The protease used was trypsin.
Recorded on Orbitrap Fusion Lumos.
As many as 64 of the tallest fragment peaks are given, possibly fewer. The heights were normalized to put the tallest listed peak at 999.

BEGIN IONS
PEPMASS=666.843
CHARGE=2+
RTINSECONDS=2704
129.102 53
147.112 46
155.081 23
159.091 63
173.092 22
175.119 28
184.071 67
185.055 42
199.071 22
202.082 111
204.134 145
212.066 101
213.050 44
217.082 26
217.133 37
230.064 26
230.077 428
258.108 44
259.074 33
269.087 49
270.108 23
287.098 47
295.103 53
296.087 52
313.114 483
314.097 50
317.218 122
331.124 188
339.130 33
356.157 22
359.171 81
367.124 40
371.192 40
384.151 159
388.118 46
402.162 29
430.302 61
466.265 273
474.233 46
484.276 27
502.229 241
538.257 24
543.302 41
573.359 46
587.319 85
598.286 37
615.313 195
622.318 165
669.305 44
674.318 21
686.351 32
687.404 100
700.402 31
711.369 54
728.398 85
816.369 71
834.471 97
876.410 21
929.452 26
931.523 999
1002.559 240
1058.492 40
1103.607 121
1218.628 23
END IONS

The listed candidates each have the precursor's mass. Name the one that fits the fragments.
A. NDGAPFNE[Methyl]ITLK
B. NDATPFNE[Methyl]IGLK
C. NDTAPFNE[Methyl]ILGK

C, peptide NDTAPFNE[Methyl]ILGK.

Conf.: highly likely
Peak assignments: 129.10 is y1-H2O+; 147.11 is y1+; 155.08 is internal-TA-H2O; 173.09 is internal-TA; 199.07 is internal-DT-H2O; 202.08 is a2+; 204.13 is y2+; 212.07 is b2-H2O+; 213.05 is b2-NH3+; 217.08 is internal-DT; 230.08 is b2+; 258.11 is internal-NE[Methyl]; 313.11 is b3-H2O+; 314.10 is b3-NH3+; 317.22 is y3+; 331.12 is b3+; 359.17 is internal-PFN; 371.19 is internal-NE[Methyl]I; 384.15 is b4-H2O+; 402.16 is b4+; 430.30 is y4+; 466.27 is y8++; 484.28 is internal-NE[Methyl]IL; 502.23 is internal-PFNE[Methyl]; 543.30 is y10-H2O++; 573.36 is y5+; 615.31 is internal-PFNE[Methyl]I; 687.40 is y6+; 728.40 is internal-PFNE[Methyl]IL; 834.47 is y7+; 931.52 is y8+; 1002.56 is y9+; 1103.61 is y10+; 1218.63 is y11+